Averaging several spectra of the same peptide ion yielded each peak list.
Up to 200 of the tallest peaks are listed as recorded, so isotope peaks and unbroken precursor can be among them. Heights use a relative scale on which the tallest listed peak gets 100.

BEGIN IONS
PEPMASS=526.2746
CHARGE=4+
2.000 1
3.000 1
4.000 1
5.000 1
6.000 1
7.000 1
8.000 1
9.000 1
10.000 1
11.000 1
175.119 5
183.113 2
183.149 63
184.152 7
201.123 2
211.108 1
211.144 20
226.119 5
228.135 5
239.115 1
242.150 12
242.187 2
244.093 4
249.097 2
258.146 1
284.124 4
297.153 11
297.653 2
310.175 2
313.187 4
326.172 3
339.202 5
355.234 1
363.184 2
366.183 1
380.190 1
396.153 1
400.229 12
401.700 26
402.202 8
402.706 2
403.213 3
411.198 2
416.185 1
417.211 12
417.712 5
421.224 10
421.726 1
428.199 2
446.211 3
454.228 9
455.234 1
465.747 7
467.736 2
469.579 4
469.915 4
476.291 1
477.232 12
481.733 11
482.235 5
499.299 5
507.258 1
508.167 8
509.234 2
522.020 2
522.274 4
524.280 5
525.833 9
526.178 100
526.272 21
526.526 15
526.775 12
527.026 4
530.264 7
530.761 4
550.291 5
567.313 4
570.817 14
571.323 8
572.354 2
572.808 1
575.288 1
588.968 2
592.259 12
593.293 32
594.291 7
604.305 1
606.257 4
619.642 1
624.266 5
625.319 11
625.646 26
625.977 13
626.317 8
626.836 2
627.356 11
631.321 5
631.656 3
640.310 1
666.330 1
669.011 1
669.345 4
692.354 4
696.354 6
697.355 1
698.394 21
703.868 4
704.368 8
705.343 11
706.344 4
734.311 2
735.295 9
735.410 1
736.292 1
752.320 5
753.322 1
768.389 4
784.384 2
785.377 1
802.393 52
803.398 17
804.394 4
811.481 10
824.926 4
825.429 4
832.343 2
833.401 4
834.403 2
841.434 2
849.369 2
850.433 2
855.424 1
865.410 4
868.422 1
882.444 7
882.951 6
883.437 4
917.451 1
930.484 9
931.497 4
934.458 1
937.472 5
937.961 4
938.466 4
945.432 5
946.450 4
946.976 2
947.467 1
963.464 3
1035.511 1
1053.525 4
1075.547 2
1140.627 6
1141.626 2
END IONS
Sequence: PIQDLEHEPIKPLDNSEK
How sure: almost certain
Modified residues: none | Theoretical neutral mass: 2101.0691 Da | Backbone bonds with an ion: 15 of 17
Annotated peaks: a2 183.149, y7 802.393, y7++ 401.700, precursor++++ 526.272, b2 211.144, y7 M+1 803.398, precursor++++ M+1 526.526, y10++ 570.817, y5 592.259, b7++ 417.211, precursor++++ M+2 526.775, internal IQ 242.150, y4 477.232, y6 705.343, b8++ 481.733, b4 454.228, y8 930.484, y10++ M+1 571.323, y7++ M+1 402.202, y15++ 882.444, y8++ 465.747, b9++ 530.264, a2 M+1 184.152, y15++ M+1 882.951, b6 696.354, y10 1140.627, y16-H2O++ 937.472, b8++ M+1 482.235, y16+++ 631.321, b8-NH3 945.432, b7++ M+1 417.712, y14+++ 550.291, b3 339.202, y12+++ 469.579, precursor++++ M+3 527.026, y16-NH3++ M+1 938.466, y8 M+1 931.497, y6 M+1 706.344, y12++ 703.868, y14++ M+1 825.429, precursor-NH3++++ M+1 522.274, y15++ M+2 883.437, y7 M+2 804.394, b7 833.401, b9++ M+1 530.761, internal QD 244.093, b5 567.313, b8-NH3 M+1 946.450, y16-NH3++ 937.961, y14++ 824.926, y12+++ M+1 469.915, y13++ 768.389, internal PLD 326.172, y16+++ M+1 631.656, y7-H2O 784.384, y3 363.184, internal IK 242.187, b7 M+1 834.403, y10 M+1 1141.626, precursor-NH3++++ 522.020, internal LEHE 509.234, y7++ M+2 402.706, y4++ 239.115, internal EHE 396.153, internal LEH 380.190, b4 M+1 455.234, y17+++ 669.011, b8-NH3 M+2 947.467, y7-NH3 785.377, y2-H2O 258.146, b6 M+1 697.355

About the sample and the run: The sample comes from Escherichia coli. Fragmentation mode: HCD.